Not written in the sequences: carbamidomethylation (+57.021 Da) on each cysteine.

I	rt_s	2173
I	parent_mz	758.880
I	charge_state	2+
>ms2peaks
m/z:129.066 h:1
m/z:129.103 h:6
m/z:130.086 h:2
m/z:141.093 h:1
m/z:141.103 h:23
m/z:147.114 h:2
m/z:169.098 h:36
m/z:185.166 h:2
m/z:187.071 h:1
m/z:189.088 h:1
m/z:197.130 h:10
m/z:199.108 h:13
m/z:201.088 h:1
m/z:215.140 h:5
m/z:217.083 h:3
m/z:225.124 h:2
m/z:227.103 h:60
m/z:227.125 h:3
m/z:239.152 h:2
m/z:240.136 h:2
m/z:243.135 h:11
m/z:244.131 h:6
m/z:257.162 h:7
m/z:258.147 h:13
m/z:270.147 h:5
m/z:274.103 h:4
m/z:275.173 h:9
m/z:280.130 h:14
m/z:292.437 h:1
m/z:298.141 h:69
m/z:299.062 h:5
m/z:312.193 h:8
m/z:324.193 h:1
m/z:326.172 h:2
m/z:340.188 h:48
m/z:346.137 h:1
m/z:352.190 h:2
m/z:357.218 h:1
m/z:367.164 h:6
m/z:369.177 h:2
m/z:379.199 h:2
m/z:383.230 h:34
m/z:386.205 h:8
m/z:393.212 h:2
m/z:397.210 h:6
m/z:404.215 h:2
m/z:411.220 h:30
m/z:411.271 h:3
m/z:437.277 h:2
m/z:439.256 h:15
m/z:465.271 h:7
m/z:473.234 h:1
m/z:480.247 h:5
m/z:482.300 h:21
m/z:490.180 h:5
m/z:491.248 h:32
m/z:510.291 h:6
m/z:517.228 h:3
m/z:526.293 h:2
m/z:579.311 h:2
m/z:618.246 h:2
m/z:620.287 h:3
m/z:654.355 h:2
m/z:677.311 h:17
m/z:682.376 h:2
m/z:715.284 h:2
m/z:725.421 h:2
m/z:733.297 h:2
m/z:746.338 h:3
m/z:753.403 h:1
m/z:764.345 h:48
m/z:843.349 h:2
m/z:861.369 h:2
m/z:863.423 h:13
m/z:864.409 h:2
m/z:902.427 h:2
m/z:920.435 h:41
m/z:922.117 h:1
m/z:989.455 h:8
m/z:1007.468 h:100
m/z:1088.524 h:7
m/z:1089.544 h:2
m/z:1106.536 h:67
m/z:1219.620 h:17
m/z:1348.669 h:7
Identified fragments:
y10+ 1007.47
b3+ 298.14
y11+ 1106.54
PE internal 227.10
y7+ 764.35
PEI internal 340.19
y9+ 920.44
b2+ 169.10
a4+ 383.23
y4+ 491.25
b4+ 411.22
a2+ 141.10
a5+ 482.30
y12+ 1219.62
y6+ 677.31
PEIV internal 439.26
b3-H2O+ 280.13
y8+ 863.42
PE-CO internal 199.11
y2-NH3+ 258.15
EI internal 243.14
y2+ 275.17
y10-H2O+ 989.46
y3-H2O+ 386.21
y2-H2O+ 257.16
y11-H2O+ 1088.52
y13+ 1348.67
VSG internal 244.13
b5+ 510.29
y1-H2O+ 129.10
a3+ 270.15
EI-CO internal 215.14
SGE internal 274.10
y5+ 620.29
ES internal 217.08
y7-H2O+ 746.34
y3+ 404.22
b7+ 654.36
y1-NH3+ 130.09
y9-H2O+ 902.43
PEIVS internal 526.29
b6-H2O+ 579.31
y1+ 147.11
EI-H2O internal 225.12
b4-H2O+ 393.21
IVSG internal 357.22
GE internal 187.07
y4-H2O+ 473.23
ES-CO internal 189.09
Hits:
  APEIVSGVSGESEQK	very high, 99%
PTMs: none
Calculated monoisotopic mass: 1515.7417 Da
Explained intensity: 89%
Backbone bonds with an ion: 13 of 14
Residues whose order the peaks leave open: A1-P2

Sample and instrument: This sample is of Homo sapiens origin. Ions fragmented via HCD.